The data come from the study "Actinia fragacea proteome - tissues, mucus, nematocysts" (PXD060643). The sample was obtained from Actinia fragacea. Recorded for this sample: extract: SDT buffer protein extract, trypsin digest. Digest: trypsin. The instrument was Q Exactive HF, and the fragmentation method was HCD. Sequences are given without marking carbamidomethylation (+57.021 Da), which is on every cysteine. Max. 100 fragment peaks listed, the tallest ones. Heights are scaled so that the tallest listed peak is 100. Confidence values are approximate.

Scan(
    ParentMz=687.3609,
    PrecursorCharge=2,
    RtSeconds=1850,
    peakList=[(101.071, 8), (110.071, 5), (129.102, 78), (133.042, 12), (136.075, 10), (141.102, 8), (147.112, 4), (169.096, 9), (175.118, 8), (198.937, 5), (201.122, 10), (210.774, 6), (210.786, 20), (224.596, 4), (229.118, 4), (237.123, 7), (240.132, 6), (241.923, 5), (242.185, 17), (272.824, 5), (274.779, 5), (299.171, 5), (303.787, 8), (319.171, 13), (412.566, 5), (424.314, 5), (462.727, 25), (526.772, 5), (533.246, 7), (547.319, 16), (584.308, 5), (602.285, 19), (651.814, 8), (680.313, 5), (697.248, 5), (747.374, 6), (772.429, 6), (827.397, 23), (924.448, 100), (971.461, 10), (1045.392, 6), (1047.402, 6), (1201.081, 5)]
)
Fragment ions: 175.12 y1 +R, 319.17 y3 +GS, 602.29 y6 +PAD, 827.40 y8 +PQ, 924.45 y9 +P, 462.73 y9(2+), 526.77 y10(2+) +K, 547.32 b5, 772.43 b7 +PQ, 141.10 internal PA-CO, 169.10 internal PA, 242.19 internal IK, 101.07 immonium Q
Candidate peptides:
  (pyro)-QPIKPPQPADGSR (near certain, 99%)
Mods: cyclisation to pyroglutamate on the N-terminus
Molecular formula: C60H96N18O19
Matched intensity: 49%
Cleavages seen: 6 of 12
Observed mass: 1372.707 Da